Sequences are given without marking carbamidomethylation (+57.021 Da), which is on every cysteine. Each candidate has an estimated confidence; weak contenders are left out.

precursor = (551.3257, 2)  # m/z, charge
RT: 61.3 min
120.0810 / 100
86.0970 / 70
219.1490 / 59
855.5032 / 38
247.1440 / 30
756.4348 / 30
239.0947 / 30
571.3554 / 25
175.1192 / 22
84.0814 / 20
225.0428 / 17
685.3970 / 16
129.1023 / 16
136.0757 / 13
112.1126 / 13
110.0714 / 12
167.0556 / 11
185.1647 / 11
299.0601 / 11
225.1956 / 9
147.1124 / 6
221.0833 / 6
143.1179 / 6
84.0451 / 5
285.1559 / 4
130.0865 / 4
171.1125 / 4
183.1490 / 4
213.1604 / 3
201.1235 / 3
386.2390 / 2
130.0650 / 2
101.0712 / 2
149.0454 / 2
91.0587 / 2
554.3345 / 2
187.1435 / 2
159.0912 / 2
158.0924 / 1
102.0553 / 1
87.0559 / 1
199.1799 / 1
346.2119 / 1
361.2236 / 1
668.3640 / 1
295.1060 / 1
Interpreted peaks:
- 175.1192: y1
- 571.3554: y5
- 685.3970: y6
- 756.4348: y7
- 855.5032: y8
- 247.1440: b2
- 346.2119: b3
- 158.0924: y1-NH3
- 554.3345: y5-NH3
- 219.1490: a2
- 143.1179: int VA-CO
- 171.1125: int VA
- 201.1235: int LS
- 285.1559: int VAN
- 86.0970: immonium L/I
- 87.0559: immonium N
- 120.0810: immonium F
Ranked matches: {"FVVANPLSVR": 0.99}
Modifications: none
Chemical formula: C51H84N14O13
Calculated monoisotopic mass: 1100.6342 Da
Explained intensity: 66%
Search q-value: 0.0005
Order taken from the database: F1-V2, P6-V9

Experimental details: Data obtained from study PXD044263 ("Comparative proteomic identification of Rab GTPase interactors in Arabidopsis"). The analysed material came from Arabidopsis thaliana. Conditions of this sample: strain: Col-0; material: roots; treatment: naphthyl acetic acid; dose: 5 µM; time: 3 days after treatment (17 days growth); medium: 0.3x Murashige and Skoog, 1% sucrose, liquid; extract: anti-GFP co-immunoprecipitation of crosslinked microsomes. The digestion used trypsin. Acquisition instrument: Q Exactive.